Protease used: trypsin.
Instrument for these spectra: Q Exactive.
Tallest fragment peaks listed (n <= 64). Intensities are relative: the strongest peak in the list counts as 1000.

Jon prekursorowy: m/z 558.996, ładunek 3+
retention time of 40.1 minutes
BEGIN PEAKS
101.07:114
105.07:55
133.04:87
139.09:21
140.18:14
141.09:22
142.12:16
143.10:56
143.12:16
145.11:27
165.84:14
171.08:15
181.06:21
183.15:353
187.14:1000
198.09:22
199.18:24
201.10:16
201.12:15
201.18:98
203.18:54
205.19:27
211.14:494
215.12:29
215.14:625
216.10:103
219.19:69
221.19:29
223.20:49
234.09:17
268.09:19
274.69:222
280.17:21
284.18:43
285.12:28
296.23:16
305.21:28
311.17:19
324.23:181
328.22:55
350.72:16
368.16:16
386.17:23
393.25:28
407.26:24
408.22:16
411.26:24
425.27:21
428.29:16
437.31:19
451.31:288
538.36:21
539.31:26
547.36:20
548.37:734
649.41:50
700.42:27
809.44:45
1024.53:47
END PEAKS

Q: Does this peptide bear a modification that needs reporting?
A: Yes, it carries carbamidomethylation on C9 and an iTRAQ 8-plex tag on K12.

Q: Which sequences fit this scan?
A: {"TIIPLISQC[+57.0215]TPK[+304.2054]": "99%"}

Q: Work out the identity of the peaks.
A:
imm Q	101.07
imm C(cam)	133.04
int. IP-CO	183.15
a2	187.14
int. SQ-H2O	198.09
int. IS	201.12
int. IP	211.14
b2	215.14
int. SQ	216.10
y2++	274.69
tag ion	305.21
int. IIP	324.23
b3	328.22
b4-H2O	407.26
int. PLIS	411.26
b4	425.27
int. IIPL	437.31
y1	451.31
b5	538.36
int. PLISQ	539.31
y2	548.37
y3	649.41
y4	809.44
y6	1024.53